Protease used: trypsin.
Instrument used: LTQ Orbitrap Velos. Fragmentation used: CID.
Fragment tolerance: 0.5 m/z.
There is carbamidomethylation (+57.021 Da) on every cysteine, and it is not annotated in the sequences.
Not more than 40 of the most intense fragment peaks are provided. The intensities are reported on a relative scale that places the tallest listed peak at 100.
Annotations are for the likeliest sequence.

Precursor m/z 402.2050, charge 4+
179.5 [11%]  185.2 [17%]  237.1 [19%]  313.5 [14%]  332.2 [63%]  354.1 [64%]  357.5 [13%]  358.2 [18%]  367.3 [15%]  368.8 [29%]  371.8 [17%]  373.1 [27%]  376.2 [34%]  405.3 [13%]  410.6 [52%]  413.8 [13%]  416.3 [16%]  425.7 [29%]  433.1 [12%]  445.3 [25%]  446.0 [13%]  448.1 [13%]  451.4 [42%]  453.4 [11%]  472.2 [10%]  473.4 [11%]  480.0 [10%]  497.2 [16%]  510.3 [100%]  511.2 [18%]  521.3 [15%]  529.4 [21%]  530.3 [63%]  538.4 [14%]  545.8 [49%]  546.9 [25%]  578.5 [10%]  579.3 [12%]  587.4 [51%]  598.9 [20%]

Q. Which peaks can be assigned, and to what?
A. y1 = 185.2; y2 = 332.2; y3 = 433.1; y7(2+) = 410.6; b2 = 237.1; b8(2+) = 473.4; b9(2+) = 530.3; b9(3+) = 354.1; b10(2+) = 587.4

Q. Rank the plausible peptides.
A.
  VHIYHHTGNNTFR[+10.0083]	0.99

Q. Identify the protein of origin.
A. Protein enabled homolog (ENAH, Q8N8S7), residues 35 to 47.

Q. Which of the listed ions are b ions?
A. b2, b8, b9 and b10.

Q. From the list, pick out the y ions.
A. y1, y2, y3 and y7.